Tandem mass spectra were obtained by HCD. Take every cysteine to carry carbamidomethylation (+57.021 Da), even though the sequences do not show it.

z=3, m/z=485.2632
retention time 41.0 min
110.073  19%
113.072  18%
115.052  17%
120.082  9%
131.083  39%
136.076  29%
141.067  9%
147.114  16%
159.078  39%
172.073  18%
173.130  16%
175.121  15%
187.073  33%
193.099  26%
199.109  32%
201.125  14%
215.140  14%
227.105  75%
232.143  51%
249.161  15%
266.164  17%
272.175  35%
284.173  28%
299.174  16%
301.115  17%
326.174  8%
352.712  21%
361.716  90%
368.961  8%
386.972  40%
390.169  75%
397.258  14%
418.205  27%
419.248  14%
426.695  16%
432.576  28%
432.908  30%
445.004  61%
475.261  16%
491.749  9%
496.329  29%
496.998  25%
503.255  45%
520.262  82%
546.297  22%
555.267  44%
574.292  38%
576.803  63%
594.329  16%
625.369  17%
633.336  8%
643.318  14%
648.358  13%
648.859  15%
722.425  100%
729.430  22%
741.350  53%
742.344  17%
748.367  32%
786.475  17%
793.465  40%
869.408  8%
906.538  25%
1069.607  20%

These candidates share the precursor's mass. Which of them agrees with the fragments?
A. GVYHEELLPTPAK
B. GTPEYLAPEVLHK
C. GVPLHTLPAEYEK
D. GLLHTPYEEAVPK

Candidate B.

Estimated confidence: confident, 99%
Ions assigned: immonium H = 110.073, a(2) = 131.083, immonium Y = 136.076, b(2)-H2O = 141.067, y(1) = 147.114, b(2) = 159.078, y(2)-H2O = 266.164, y(2) = 284.173, internal PEV = 326.174, y(6)-H2O++ = 352.712, y(6)++ = 361.716, internal PEY = 390.169, y(3) = 397.258, y(11)+++ = 432.576, y(11)+++ iso1 = 432.908, y(4) = 496.329, internal PEYL = 503.255, internal PEYLA = 574.292, y(5) = 625.369, b(6)-H2O = 643.318, y(11)++ = 648.358, y(11)++ iso1 = 648.859, y(6) = 722.425, y(7) = 793.465, y(8) = 906.538, y(9) = 1069.607